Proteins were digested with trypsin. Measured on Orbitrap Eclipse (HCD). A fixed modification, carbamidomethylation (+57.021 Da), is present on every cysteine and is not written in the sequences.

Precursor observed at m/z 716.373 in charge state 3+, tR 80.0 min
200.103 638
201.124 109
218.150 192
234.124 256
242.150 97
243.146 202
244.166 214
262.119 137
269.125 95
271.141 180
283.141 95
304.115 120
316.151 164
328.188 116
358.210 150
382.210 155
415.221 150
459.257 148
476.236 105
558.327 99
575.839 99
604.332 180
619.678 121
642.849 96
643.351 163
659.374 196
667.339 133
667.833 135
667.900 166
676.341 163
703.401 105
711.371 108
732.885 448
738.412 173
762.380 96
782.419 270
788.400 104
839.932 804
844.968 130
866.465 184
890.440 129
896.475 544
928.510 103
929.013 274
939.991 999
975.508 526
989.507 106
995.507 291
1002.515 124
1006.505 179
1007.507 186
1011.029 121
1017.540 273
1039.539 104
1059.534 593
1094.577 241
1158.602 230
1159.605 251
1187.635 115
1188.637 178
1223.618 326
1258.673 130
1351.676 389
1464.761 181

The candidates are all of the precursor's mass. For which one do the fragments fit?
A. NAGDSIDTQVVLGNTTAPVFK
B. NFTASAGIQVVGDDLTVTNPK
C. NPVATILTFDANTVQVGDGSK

The answer is B, NFTASAGIQVVGDDLTVTNPK. Number of matched b and y ions: 0 for A, 12 for B and 2 for C.

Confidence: very high, 99%
Fragment ions: a2+ (234.12), y2+ (244.17), b2+ (262.12), y3+ (358.21), y4+ (459.26), y5+ (558.33), y6+ (659.37), b8+ (762.38), b9+ (890.44), b10+ (989.51), y9+ (1002.52), y10+ (1059.53), y11+ (1158.60), y11+ isotope (1159.61)
Probable co-eluting peptide: AGAASLDVIQEVEYVKEEAK/3 at m/z 717.04, with b3+ (200.10), y2+ (218.15), b4+ (271.14), y4+ (476.24), y5+ (604.33), y6+ (703.40), y7+ (866.47), y8+ (995.51), y9+ (1094.58), y10+ (1223.62), y11+ (1351.68), y12+ (1464.76)